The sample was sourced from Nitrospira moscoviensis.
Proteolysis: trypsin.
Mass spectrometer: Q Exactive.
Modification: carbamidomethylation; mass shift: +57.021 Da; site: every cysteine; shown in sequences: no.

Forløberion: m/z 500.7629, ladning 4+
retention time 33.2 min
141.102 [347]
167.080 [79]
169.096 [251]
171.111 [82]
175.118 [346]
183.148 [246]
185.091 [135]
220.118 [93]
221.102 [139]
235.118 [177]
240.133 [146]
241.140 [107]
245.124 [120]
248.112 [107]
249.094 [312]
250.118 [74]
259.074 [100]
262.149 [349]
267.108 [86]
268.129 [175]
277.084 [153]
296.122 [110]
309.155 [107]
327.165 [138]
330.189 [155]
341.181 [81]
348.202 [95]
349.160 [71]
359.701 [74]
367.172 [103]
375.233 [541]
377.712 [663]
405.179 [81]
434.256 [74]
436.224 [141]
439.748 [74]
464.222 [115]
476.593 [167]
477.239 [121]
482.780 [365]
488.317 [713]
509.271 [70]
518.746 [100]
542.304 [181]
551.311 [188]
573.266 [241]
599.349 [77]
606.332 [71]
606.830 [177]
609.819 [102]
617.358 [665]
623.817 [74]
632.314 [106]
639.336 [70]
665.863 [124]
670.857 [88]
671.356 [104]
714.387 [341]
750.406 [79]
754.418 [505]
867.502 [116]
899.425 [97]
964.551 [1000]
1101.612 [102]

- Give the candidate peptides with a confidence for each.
  M(ox)EKPAPTQHPIHELLSR
Certainty: 99%
Alternatives: nothing close

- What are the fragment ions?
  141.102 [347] internal PA-CO
167.080 [79] ?
169.096 [251] internal PA
171.111 [82] ?
175.118 [346] y1
183.148 [246] ?
185.091 [135] ?
220.118 [93] ?
221.102 [139] ?
235.118 [177] internal HP
240.133 [146] ?
241.140 [107] ?
245.124 [120] y2-NH3
248.112 [107] ?
249.094 [312] ?
250.118 [74] ?
259.074 [100] b2-H2O
262.149 [349] y2
267.108 [86] internal HE
268.129 [175] ?
277.084 [153] b2
296.122 [110] ?
309.155 [107] internal PTQ-H2O
327.165 [138] internal PTQ
330.189 [155] ?
341.181 [81] b3-CH4SO
348.202 [95] internal HPI
349.160 [71] internal TQH-H2O
359.701 [74] ?
367.172 [103] internal TQH
375.233 [541] y3
377.712 [663] y6 2+
405.179 [81] b3
434.256 [74] y7 2+
436.224 [141] ?
439.748 [74] ?
464.222 [115] internal PTQH
476.593 [167] y12 3+
477.239 [121] ?
482.780 [365] y8 2+
488.317 [713] y4
509.271 [70] b5-CH4SO
518.746 [100] b9 2+
542.304 [181] y9-H2O 2+
551.311 [188] y9 2+
573.266 [241] b5
599.349 [77] y5-H2O
606.332 [71] y10-H2O 2+
606.830 [177] y10-NH3 2+
609.819 [102] ?
617.358 [665] y5
623.817 [74] b11 2+
632.314 [106] internal PAPTQH
639.336 [70] ?
665.863 [124] y11 2+
670.857 [88] ?
671.356 [104] ?
714.387 [341] y12 2+
750.406 [79] ?
754.418 [505] y6
867.502 [116] y7
899.425 [97] b8
964.551 [1000] y8
1101.612 [102] y9